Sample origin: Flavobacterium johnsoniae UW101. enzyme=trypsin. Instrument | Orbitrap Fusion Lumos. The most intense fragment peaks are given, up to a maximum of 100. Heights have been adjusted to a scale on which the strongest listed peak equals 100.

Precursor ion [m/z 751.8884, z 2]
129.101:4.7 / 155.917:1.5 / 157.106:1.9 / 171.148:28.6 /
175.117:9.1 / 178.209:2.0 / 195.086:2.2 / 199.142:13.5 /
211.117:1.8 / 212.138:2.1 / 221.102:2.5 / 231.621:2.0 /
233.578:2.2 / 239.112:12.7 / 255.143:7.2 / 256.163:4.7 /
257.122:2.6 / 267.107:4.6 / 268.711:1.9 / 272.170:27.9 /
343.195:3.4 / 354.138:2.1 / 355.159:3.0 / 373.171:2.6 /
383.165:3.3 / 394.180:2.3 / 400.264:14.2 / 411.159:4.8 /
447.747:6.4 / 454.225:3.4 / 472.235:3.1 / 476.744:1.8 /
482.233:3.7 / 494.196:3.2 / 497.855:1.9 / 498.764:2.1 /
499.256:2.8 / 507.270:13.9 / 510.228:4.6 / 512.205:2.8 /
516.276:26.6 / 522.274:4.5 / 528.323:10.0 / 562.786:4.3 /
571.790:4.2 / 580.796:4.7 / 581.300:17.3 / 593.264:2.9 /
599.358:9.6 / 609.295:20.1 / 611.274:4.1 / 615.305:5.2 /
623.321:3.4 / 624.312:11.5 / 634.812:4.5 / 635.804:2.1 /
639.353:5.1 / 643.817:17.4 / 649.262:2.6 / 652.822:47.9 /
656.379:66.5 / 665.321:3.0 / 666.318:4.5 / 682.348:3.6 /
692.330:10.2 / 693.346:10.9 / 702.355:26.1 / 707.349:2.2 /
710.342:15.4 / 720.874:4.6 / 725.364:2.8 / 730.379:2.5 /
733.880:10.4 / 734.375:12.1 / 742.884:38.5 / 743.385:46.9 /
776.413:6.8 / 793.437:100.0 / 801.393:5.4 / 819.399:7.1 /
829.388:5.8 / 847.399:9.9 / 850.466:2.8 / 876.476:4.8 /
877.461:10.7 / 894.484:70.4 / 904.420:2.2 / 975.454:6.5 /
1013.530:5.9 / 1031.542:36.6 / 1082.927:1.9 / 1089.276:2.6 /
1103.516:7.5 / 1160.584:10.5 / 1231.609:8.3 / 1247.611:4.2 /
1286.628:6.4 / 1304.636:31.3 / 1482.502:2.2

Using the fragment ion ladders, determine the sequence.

Precursor at m/z 751.8884 and 2+, hence neutral mass 1501.762 Da.

Here is the y series, read from the C-terminus and starting from water plus a proton (19.018):
y1 175.117: +156.099 = R
y2 272.170: +97.053 = P
y3 400.264: +128.094 = K
y4 528.323: +128.059 = Q
y5 599.358: +71.035 = A
y6 656.379: +57.021 = G
y7 793.437: +137.058 = H
y8 894.484: +101.047 = T
y9 1031.542: +137.058 = H
y10 1160.584: +129.042 = E
y11 1247.611: +87.027 = S
y12 1304.636: +57.025 = G
Step from the final y ion to the whole peptide (MH+): 198.13 = possibly V + V

b ions read from the N-terminal end; the starting point is a proton (1.007):
b2 199.142: +198.135 = possibly V + V
b3 256.163: +57.021 = G
b4 343.195: +87.032 = S
b5 472.235: +129.040 = E
b6 609.295: +137.060 = H
b7 710.342: +101.047 = T
b8 847.399: +137.057 = H
b9 904.420: +57.021 = G
b10 975.454: +71.034 = A
b11 1103.516: +128.062 = Q
b12 1231.609: +128.093 = K
What remains between the final b ion and the whole peptide (MH+, less water)? 253.15 = a mass that would fit P + R

These steps get as far as [gap 198.135]GSEHTHGAQKPR, leaving the gaps open.

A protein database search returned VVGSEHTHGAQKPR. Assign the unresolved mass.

198.135 = VV (calculated 198.137)
The peptide's calculated mass is 1501.775 Da.

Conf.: almost certain, 99%
What each peak is: y1-18 157.106; a2 171.148; y1 175.117; internal-HG 195.086; b2 199.142; internal-HT-28 211.117; internal-HT-18 221.102; internal-HT 239.112; y2-17 255.143; b3 256.163; internal-GAQ 257.122; internal-EH 267.107; y2 272.170; b4 343.195; internal-SEH 354.138; internal-VGSE 373.171; internal-HGAQ 394.180; y3 400.264; internal-GSEH 411.159; y8(2+) 447.747; b5-18 454.225; b5 472.235; y9-18(2+) 507.270; y9(2+) 516.276; y4 528.323; y10-18(2+) 571.790; y10(2+) 580.796; a6 581.300; y5 599.358; b6 609.295; y11-18(2+) 615.305; y11(2+) 624.312; y6-17 639.353; y12-18(2+) 643.817; y12(2+) 652.822; y6 656.379; a7 682.348; b7-18 692.330; y13-18(2+) 693.346; y13(2+) 702.355; b7 710.342; p-18(2+) 742.884; p-18(2+) isotope 743.385; y7-17 776.413; y7 793.437; b8-18 829.388; b8 847.399; y8-18 876.476; y8-17 877.461; y8 894.484; b9 904.420; b10 975.454; y9-18 1013.530; y9 1031.542; b11 1103.516; y10 1160.584; b12 1231.609; y11 1247.611; y12-18 1286.628; y12 1304.636